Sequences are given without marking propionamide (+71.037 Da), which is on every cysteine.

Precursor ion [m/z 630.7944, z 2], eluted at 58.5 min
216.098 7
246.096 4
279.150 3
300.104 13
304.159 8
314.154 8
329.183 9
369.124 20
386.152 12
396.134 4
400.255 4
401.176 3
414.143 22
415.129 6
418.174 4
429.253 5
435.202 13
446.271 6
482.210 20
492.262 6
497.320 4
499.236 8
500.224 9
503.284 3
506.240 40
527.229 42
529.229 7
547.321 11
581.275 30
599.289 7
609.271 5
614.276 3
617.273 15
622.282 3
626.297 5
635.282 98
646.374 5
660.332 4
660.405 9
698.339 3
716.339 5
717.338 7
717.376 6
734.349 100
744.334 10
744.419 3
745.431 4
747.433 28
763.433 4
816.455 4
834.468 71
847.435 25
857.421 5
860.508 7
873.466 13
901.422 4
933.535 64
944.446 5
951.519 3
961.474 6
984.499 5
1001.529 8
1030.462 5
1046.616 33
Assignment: (pyro)-EGMNIVEAMER
Conf.: 75%
Observed mass: 1259.574 Da
Matched peaks:
  734.349 y6
  635.282 y5
  527.229 b5
  506.240 y4
  847.435 y7
  414.143 b4
  617.273 y5-H2O
  435.202 y3
  300.104 b3
  386.152 a4
  499.236 a5
  304.159 y2
  961.474 y8
  609.271 b6-NH3
  626.297 b6
  944.446 y8-NH3
  716.339 y6-H2O
  396.134 b4-H2O
  418.174 y3-NH3
  622.282 prec-NH3²⁺

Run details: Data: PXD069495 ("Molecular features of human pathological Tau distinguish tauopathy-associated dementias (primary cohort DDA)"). The sample was prepared from Homo sapiens. Digestion: trypsin. Analysis was carried out on timsTOF Pro.